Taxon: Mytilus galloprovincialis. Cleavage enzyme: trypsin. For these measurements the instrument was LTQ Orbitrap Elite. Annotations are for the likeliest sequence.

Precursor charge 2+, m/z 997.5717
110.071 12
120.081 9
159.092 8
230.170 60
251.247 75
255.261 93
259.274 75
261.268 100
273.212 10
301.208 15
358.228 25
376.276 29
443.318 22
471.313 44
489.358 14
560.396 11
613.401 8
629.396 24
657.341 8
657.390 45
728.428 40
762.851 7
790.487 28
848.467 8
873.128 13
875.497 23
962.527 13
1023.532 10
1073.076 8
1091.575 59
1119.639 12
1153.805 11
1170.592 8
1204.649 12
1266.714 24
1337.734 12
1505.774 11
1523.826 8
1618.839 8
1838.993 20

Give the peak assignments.
immonium F at 120.08 | immonium W at 159.09 | cleaved tag at 230.17 | a1 at 273.21 | b1 at 301.21 | b2 at 358.23 | y1 at 376.28 | a3 at 443.32 | b3 at 471.31 | y2 at 489.36 | y3 at 560.40 | a4 at 629.40 | b4 at 657.39 | b5 at 728.43 | y5 at 790.49 | b6 at 875.50 | b7 at 962.53 | b8 at 1091.58 | y8 at 1119.64 | b9 at 1204.65 | y9 at 1266.71 | y10 at 1337.73 | b12 at 1505.77 | y11 at 1523.83 | b13 at 1618.84

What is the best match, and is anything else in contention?
  (tmt)-AGLWAFSEITEAIK(tmt) (prob. 99%)

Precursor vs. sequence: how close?
The error is -0.1 ppm relative to the theoretical m/z of 997.5718.

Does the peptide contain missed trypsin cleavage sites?
No site was missed.

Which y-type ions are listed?
y1, y2, y3, y5, y8, y9, y10 and y11.